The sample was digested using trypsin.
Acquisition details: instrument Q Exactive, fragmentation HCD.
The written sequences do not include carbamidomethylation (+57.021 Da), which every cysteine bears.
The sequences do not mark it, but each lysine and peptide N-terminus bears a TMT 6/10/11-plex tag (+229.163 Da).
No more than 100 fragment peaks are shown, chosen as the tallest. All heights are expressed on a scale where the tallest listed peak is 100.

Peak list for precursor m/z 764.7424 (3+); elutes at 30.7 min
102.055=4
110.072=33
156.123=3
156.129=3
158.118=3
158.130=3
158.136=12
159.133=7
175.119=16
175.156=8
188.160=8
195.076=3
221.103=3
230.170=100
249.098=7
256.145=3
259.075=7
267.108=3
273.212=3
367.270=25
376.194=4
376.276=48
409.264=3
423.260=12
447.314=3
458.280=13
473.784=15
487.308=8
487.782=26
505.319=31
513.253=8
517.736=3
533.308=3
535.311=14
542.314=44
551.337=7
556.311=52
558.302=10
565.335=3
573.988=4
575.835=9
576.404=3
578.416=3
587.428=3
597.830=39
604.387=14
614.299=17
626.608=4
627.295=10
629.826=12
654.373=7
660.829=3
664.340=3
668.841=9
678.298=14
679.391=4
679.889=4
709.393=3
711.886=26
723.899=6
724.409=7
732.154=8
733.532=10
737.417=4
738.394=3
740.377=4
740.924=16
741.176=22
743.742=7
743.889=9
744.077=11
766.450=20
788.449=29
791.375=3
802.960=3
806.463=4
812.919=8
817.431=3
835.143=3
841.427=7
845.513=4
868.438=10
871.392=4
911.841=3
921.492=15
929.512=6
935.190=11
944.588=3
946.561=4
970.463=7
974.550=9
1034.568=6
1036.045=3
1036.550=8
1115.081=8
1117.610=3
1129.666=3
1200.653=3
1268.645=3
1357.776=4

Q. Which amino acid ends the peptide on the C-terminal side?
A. Lysine, i.e. K.

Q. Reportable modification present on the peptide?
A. Yes, namely oxidation on M6 and oxidation on W9.

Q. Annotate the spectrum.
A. y1 +K at 376.276 | y2 +E at 505.319 | y3 +V at 604.387 | y4 +W(+15.99) at 806.463 | y5 +D at 921.492 | y6 +I at 1034.568 | b1 +K at 587.428 | b3 +EE at 845.513 | b3++ at 423.260 | b4 +E at 974.550 | b4++ at 487.782 | b5++ +H at 556.311 | b6++ +M(+15.99) at 629.826 | b8++ +ID at 743.889 | y2-H2O at 487.308 | y4-H2O at 788.449 | y7-CH4SO at 1117.610 | a4 at 946.561 | E immonium at 102.055 | H immonium at 110.072 | tag ion at 230.170

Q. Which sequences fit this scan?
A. KEEEHM(+15.99)IDW(+15.99)VEK
P(correct): 90%